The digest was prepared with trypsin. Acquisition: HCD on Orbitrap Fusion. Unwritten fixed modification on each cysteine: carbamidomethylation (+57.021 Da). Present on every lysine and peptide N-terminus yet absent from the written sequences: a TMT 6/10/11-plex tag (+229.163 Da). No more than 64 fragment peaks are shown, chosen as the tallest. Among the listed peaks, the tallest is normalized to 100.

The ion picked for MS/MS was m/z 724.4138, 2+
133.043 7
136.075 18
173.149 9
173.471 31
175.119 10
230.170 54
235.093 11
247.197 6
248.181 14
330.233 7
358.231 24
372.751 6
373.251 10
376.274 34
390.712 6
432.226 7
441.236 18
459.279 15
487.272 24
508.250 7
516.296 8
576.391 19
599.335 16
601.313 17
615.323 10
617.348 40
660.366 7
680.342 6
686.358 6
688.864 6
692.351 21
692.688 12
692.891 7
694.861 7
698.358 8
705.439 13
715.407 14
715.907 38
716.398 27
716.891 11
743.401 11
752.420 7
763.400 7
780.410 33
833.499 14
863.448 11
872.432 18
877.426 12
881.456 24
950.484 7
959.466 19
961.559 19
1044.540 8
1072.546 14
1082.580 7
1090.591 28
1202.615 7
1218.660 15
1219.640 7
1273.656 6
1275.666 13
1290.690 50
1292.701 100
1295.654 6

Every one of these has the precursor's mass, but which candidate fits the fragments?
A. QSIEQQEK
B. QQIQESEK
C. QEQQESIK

Choose C, QEQQESIK. The counts of b and y ions that match are 4 for A, 4 for B and 13 for C.

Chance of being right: 99%
Marked peaks: 230.17 is cleaved tag; 330.23 is a1+; 358.23 is b1+; 376.27 is y1+; 459.28 is a2+; 487.27 is b2+; 576.39 is y3+; 615.32 is b3+; 705.44 is y4+; 715.41 is precursor-H2O++; 715.91 is precursor-NH3++; 743.40 is b4+; 833.50 is y5+; 872.43 is b5+; 959.47 is b6+; 961.56 is y6+; 1072.55 is b7+; 1090.59 is y7+